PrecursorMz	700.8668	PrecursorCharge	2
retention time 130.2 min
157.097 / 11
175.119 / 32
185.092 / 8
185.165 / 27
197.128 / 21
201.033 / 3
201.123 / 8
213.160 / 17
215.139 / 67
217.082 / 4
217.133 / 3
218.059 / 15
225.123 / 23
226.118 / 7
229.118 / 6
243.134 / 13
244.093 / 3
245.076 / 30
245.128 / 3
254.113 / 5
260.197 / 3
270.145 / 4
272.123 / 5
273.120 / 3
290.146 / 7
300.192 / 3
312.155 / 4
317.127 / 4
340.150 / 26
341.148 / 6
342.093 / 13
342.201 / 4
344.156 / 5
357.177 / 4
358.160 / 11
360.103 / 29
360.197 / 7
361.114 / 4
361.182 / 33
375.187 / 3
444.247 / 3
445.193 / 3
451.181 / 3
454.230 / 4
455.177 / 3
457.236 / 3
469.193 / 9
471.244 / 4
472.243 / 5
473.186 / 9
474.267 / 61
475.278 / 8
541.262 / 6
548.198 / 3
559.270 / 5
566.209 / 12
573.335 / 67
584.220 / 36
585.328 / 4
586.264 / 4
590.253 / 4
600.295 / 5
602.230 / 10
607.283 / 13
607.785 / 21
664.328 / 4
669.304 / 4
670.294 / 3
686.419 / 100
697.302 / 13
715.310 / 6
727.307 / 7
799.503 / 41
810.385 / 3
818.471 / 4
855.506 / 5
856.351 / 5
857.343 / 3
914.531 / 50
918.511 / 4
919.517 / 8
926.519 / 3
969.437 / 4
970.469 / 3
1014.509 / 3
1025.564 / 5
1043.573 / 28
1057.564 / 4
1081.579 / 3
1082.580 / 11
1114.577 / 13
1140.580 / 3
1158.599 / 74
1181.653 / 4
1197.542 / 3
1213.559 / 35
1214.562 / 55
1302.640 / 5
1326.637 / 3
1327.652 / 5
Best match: ELDEDILVIADR
Confidence: 99%
PTMs: none; Calculated monoisotopic mass: 1399.7195 Da; Precursor mass error: -0.3 ppm; Share of listed intensity explained: 67%; Bond coverage: 10 of 11; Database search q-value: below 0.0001; Protein match: Phenylalanine--tRNA ligase beta subunit (pheT, O67620); Position in protein: 291-302; Taxon: Aquifex aeolicus; Observed mass: 1399.719 Da
Interpreted peaks: 175.119 y1 | 290.146 y2 | 361.182 y3 | 474.267 y4 | 573.335 y5 | 686.419 y6 | 799.503 y7 | 914.531 y8 | 1043.573 y9 | 1158.599 y10 | 243.134 b2 | 358.160 b3 | 602.230 b5 | 715.310 b6 | 273.120 y2-NH3 | 344.156 y3-NH3 | 457.236 y4-NH3 | 1025.564 y9-H2O | 1140.580 y10-H2O | 225.123 b2-H2O | 340.150 b3-H2O | 469.193 b4-H2O | 584.220 b5-H2O | 697.302 b6-H2O | 810.385 b7-H2O | 215.139 a2 | 185.165 internal LV-CO | 201.123 internal LD-CO | 213.160 internal LV | 217.082 internal DE-CO | 229.118 internal LD | 245.076 internal DE | 342.093 internal DED-H2O | 342.201 internal DIL | 360.103 internal DED | 471.244 internal EDIL | 473.186 internal LDED

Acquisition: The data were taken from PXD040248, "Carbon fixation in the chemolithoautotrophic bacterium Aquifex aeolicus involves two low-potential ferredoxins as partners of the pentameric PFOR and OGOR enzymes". Sample source (organism): Aquifex aeolicus. The sample: strain: VF5; material: cells; medium: SME mineral medium with thiosulfate under H2/CO2; time: late exponential phase; extract: total protein extract (5% SDS), S-Trap digestion. Enzymatic digestion was performed using trypsin. Tandem mass spectra were obtained on Q Exactive by means of HCD fragmentation.